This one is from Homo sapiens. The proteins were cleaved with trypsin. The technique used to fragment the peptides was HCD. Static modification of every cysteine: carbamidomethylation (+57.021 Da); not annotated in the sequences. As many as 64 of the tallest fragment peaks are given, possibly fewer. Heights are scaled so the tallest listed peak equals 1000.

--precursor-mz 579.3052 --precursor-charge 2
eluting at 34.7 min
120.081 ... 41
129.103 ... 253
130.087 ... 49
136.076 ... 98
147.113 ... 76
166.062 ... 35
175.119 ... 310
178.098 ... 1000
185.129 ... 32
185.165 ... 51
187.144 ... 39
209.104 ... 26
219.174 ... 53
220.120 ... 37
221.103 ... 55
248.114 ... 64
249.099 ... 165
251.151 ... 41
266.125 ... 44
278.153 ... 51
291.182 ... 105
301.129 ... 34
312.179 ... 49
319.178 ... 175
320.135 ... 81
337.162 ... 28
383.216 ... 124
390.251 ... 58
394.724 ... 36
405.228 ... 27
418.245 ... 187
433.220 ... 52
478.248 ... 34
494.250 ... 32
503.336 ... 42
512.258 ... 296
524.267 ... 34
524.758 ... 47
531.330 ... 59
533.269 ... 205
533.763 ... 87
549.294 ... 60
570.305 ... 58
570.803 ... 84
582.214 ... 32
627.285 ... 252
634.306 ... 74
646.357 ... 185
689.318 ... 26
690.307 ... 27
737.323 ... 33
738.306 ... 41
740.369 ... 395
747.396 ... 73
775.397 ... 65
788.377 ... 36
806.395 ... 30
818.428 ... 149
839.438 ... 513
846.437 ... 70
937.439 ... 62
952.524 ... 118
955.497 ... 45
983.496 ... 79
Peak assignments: 136.076 = immonium Y; 175.119 = y1; 312.179 = y2; 383.216 = y3; 494.250 = y4-18; 512.258 = y4; 627.285 = y5; 740.369 = y6; 747.396 = a6; 775.397 = b6; 839.438 = y7; 952.524 = y8; 955.497 = a8; 983.496 = b8
Possible sequences: {"[+42.0106]-YLVIDEAHR": "90%"}
Elemental formula: C52H80N14O16 | Monoisotopic mass: 1156.5877 Da | Precursor error: +7.1 ppm